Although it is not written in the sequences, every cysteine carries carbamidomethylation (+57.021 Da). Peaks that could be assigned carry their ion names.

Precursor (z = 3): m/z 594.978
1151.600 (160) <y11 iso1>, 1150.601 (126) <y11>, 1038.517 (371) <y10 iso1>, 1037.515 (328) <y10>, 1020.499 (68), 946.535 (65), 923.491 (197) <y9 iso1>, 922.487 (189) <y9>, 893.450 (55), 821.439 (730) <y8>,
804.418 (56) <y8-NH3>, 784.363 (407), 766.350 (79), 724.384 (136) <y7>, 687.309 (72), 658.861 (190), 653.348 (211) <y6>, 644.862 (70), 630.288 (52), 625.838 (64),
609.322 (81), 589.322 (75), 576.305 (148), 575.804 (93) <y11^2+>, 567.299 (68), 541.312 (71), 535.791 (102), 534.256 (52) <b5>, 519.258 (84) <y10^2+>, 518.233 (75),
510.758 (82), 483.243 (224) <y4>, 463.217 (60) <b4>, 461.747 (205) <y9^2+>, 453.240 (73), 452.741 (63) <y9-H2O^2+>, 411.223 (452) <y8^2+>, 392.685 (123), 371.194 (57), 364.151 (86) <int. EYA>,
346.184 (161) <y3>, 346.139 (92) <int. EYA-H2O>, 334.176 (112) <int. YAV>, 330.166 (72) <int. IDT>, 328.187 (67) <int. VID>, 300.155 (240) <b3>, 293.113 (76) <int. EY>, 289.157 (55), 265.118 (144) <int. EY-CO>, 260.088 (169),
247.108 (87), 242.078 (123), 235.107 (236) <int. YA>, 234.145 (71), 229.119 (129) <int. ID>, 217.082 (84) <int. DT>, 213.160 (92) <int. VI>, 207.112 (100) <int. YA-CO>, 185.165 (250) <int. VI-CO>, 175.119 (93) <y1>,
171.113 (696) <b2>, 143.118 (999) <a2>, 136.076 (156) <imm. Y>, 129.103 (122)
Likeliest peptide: GLEYAVIDTPAGLHGNR
Probability correct: 99%
Modified residues: none; Calculated monoisotopic mass: 1781.9060 Da; Backbone bonds with an ion: 13 of 16; Measured neutral mass: 1781.912 Da; Residues the ladder does not order: G1-L2, G12-L13, G15-N16

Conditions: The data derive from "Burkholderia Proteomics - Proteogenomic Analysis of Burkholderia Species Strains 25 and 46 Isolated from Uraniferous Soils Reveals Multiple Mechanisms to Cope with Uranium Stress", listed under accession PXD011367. Sample origin: Burkholderia sp. H5.7(2011). The sample: strain: SRS-46; genome: SAMN08567954; material: cells; treatment: untreated (no uranium); dose: 0 µM uranium; time: 1 day; medium: 4 M medium with 0.04% yeast extract. Enzyme used for proteolysis: trypsin. Instrument used: Q Exactive.